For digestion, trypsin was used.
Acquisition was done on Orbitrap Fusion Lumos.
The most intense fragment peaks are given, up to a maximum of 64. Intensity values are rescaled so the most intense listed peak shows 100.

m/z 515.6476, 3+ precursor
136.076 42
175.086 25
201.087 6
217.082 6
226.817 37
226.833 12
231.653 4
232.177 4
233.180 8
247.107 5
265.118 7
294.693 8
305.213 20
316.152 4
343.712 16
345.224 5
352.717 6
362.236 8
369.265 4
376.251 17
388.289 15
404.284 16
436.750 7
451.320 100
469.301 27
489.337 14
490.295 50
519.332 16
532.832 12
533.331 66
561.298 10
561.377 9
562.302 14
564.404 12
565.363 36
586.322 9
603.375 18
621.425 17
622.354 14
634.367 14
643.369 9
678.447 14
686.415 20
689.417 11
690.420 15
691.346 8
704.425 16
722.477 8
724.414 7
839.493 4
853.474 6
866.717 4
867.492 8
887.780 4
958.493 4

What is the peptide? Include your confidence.
[TMTpro]-GQITYLNK[TMTpro] [99%]

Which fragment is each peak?
136.076  immonium Y
305.213  tag ion
362.236  b1+
451.320  y1+
490.295  b2+
565.363  y2+
603.375  b3+
678.447  y3+
686.415  b4-H2O+
704.425  b4+
839.493  a5+
867.492  b5+

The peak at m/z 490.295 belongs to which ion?
At m/z 490.295 the ion is b2+, which denotes the first 2 residues (GQ), charge 1+.

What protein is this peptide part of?
Macrolide export ATP-binding/permease protein MacB (macB, Q6MPX9), residues 354 to 361.

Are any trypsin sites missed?
There are none.